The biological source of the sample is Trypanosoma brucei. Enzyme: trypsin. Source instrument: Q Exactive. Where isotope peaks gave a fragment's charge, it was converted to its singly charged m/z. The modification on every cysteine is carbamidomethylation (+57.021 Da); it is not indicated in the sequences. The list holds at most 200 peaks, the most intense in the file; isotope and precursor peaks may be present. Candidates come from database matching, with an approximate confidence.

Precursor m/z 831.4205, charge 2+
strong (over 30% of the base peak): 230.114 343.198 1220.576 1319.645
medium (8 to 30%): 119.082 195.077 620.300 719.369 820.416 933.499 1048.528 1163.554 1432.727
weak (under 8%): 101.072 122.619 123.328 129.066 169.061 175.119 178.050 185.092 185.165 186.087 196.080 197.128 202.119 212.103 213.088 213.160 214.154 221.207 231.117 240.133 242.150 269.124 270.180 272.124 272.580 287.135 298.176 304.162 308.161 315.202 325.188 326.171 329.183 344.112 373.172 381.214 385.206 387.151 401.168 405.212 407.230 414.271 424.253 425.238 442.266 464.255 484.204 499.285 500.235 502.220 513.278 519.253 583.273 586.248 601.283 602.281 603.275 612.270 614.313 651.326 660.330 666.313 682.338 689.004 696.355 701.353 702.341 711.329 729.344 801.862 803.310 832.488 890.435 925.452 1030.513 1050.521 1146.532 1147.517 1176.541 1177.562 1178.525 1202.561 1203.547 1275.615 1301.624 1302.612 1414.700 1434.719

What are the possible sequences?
{"TQIVGDDLTVTNTER": "almost certain"}

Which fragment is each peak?
230.114 = b2; 1220.576 = y11; 1319.645 = y12; 343.198 = b3; 1432.727 = y13; 820.416 = y7; 933.499 = y8; 1048.528 = y9; 620.300 = y5; 1163.554 = y10; 719.369 = y6; 231.117 = b2 13C; 175.119 = y1; 185.165 = int. IV-CO; 442.266 = b4; 519.253 = y4; 212.103 = b2-H2O; 202.119 = a2; 213.160 = int. IV; 1203.547 = y11-NH3; 326.171 = b3-NH3; 405.212 = y3; 414.271 = a4; 213.088 = b2-NH3; 325.188 = b3-H2O; 1202.561 = y11-H2O; 387.151 = int. VGDD; 304.162 = y2; 315.202 = a3; 242.150 = int. QI; 1302.612 = y12-NH3; 1301.624 = y12-H2O; 101.072 = imm Q; 603.275 = y5-NH3; 385.206 = int. IVGD; 424.253 = b4-H2O; 651.326 = y12-H2O^2+; 214.154 = int. QI-CO; 401.168 = int. GDDL; 425.238 = b4-NH3; 711.329 = b7-H2O; 272.124 = int. VGD; 614.313 = b6; 729.344 = b7; 499.285 = b5; 702.341 = y6-NH3; 1030.513 = y9-H2O; 287.135 = y2-NH3; 1146.532 = y10-NH3; 660.330 = y12^2+; 701.353 = y6-H2O; 270.180 = int. IVG

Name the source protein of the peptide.
phosphopyruvate hydratase (Tb10.70.4740, Q38BV6), residues 313 to 327.

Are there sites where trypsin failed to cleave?
It has none.

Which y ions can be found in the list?
y1, y2, y3, y4, y5, y6, y7, y8, y9, y10, y11, y12 and y13.